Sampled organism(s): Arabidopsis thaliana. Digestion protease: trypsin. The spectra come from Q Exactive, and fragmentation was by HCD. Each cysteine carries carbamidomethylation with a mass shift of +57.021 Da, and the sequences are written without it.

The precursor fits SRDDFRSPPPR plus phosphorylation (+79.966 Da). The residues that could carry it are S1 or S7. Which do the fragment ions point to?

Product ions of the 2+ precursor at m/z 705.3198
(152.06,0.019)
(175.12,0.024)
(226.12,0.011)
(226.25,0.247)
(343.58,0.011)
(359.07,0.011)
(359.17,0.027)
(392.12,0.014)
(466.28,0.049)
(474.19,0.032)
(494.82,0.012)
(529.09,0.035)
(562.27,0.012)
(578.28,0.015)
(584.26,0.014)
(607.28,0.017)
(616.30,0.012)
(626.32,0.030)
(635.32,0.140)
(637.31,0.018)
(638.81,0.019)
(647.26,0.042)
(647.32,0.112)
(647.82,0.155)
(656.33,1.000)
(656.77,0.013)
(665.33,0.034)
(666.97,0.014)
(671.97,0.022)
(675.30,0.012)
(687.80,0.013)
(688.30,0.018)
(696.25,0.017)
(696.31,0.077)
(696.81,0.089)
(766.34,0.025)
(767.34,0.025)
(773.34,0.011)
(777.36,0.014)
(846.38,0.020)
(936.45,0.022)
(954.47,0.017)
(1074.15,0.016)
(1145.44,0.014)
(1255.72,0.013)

There is a fit between b3 at 359.17, b4 at 474.19 and y7 at 936.45 and S7, and none between b3 at 359.17, b4 at 474.19 and y7 at 936.45 and S1. Assigned site S7: SRDDFRS[Phospho]PPPR.

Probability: 0.95
Fragment matches: 175.12 = y1 +R, 466.28 = y4 +PPP, 936.45 = y7 +FRS[Phospho], 359.17 = b3 +SRD, 474.19 = b4 +D, 777.36 = b6 +FR, 846.38 = b7-H3PO4, 656.33 = precursor-H3PO4++, 696.31 = precursor-H2O++, 696.81 = precursor-NH3++